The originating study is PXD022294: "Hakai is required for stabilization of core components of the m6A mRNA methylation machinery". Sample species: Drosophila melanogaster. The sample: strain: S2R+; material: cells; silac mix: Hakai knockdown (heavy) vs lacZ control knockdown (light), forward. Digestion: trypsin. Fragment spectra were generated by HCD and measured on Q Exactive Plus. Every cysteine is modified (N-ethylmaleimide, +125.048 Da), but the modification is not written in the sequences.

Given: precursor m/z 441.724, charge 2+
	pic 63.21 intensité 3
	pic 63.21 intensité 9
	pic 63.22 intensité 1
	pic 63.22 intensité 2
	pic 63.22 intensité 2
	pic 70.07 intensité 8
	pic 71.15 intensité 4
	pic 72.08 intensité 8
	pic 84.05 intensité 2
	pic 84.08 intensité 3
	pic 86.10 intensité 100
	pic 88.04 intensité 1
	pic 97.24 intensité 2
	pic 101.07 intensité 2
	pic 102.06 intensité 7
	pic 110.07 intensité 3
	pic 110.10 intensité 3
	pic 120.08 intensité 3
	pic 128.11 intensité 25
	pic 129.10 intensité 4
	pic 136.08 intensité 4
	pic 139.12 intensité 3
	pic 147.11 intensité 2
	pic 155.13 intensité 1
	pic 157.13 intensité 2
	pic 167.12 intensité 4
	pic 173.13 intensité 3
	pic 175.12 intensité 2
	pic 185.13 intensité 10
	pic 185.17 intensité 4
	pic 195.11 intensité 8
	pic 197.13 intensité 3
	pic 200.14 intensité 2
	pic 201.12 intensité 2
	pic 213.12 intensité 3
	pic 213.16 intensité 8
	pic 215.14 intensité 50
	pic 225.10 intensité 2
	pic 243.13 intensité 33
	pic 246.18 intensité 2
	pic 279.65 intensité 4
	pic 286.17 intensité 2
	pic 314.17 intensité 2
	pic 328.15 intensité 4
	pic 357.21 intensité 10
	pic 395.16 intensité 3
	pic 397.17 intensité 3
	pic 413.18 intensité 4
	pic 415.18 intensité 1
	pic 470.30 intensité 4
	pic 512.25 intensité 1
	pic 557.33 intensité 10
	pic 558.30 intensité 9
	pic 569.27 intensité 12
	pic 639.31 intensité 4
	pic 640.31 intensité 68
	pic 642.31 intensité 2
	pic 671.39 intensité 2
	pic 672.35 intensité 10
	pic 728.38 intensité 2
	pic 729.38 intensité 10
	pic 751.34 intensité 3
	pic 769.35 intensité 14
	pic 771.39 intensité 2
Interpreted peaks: imm(V) at 72.08 | imm(E-H2O) at 84.05 | imm(L/I) at 86.10 | imm(E) at 102.06 | y1-H2O at 167.12 | y1 at 185.13 | a2 at 215.14 | b2 at 243.13 | a3 at 286.17 | b3 at 314.17 | y2 at 413.18 | y3 at 512.25 | y4 at 569.27 | y5 at 640.31 | y6-H2O at 751.34 | y6 at 769.35
Proposed sequence: LEAGVCR[Label:13C(6)15N(4)] (0.99)
Elemental formula: C30[13C]6H61N7[15N]4O12S
Intensity explained: 61%
Bond coverage: 6 of 6
Protein match: Aspartate--tRNA ligase, cytoplasmic (AspRS, Q9XYM1)
Residues whose order the peaks leave open: none